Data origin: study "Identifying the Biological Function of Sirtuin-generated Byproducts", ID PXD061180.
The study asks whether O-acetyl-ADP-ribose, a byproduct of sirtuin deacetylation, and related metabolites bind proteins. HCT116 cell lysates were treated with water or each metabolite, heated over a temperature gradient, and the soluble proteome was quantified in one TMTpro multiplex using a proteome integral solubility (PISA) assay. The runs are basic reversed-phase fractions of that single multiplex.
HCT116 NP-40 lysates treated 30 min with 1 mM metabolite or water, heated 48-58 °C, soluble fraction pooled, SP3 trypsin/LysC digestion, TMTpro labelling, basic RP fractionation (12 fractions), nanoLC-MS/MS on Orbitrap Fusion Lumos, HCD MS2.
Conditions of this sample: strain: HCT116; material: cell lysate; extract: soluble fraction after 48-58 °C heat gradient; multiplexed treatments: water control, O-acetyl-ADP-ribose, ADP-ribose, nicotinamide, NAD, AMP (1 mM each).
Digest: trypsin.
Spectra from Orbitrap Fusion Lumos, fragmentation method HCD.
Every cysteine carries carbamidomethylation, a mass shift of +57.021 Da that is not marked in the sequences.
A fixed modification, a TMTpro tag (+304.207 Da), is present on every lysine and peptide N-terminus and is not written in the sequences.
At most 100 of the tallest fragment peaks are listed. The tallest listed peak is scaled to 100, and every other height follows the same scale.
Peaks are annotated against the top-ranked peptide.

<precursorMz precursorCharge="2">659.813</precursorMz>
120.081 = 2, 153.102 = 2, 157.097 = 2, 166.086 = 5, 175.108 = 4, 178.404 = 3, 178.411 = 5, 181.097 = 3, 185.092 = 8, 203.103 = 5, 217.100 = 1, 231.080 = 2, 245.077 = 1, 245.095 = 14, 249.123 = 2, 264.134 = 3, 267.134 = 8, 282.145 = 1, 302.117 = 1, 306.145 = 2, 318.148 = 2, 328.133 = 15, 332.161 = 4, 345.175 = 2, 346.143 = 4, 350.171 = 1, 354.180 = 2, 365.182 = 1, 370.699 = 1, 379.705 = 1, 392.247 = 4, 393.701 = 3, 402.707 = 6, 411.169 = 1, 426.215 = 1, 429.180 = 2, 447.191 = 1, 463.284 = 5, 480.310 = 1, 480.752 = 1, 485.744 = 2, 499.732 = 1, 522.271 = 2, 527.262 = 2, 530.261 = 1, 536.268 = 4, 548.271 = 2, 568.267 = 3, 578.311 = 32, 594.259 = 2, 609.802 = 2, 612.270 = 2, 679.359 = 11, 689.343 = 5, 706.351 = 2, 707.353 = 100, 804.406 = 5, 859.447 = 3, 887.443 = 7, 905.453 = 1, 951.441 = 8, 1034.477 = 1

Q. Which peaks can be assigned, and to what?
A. y(1) +F 166.086 | y(2) +T 267.134 | y(5) +PM(ox)T 612.270 | b(1) +S 392.247 | b(2) +A 463.284 | b(3) +D 578.311 | b(4) +E 707.353 | b(5) +P 804.406 | b(6) +M(ox) 951.441 | y(2)-H2O 249.123 | y(3)-H2O 350.171 | y(5)-CH4SO 548.271 | y(5)-H2O 594.259 | b(4)-H2O 689.343 | b(6)-CH4SO 887.443 | b(7)-H2O 1034.477 | a(4) 679.359 | internal TT-CO 175.108 | internal TT-H2O 185.092 | internal TT 203.103 | internal PM(ox)-CO 217.100 | internal DE 245.077 | internal PM(ox) 245.095 | internal PM(ox)T-H2O 328.133 | internal PM(ox)T 346.143 | internal PM(ox)TT 447.191 | F immonium 120.081

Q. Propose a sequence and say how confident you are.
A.
- SADEPM(ox)TTF (confidence 0.99)

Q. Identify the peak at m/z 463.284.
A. Peak m/z 463.284 -> b(2): the first 2 residues (SA), charge 1+.

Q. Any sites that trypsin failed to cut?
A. No site was missed.